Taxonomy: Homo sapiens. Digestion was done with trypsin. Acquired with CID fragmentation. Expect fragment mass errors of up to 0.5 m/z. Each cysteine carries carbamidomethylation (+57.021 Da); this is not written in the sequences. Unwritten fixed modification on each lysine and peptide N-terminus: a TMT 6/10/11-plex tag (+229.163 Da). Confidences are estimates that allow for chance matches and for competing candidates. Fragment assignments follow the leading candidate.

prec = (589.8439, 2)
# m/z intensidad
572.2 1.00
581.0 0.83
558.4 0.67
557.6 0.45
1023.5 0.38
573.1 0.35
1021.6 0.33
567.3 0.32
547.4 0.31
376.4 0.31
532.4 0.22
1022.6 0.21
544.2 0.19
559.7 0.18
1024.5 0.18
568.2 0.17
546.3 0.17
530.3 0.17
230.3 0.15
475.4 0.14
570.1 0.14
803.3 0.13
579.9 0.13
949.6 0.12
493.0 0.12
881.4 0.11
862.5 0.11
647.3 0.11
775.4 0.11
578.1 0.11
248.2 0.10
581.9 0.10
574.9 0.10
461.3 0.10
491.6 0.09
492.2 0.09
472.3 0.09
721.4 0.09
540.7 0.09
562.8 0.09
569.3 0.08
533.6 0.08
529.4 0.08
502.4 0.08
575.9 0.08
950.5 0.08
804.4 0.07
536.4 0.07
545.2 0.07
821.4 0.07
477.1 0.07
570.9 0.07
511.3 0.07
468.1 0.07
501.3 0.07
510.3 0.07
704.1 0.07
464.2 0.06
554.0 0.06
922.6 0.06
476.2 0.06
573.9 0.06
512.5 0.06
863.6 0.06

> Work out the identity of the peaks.
376.4 (y1 +K); 475.4 (y2 +V); 532.4 (y3 +G); 775.4 (y6 +GGE); 862.5 (y7 +S); 461.3 (b3 +SSG); 647.3 (b5 +GE); 803.3 (b7 +GV); 581.0 (precursor-H2O++); 476.2 (y2 M+1); 533.6 (y3 M+1); 804.4 (b7 M+1); 863.6 (y7 M+1)

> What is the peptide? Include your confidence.
SSGGEGVK
Match probability: 0.99

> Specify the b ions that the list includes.
b3, b5 and b7.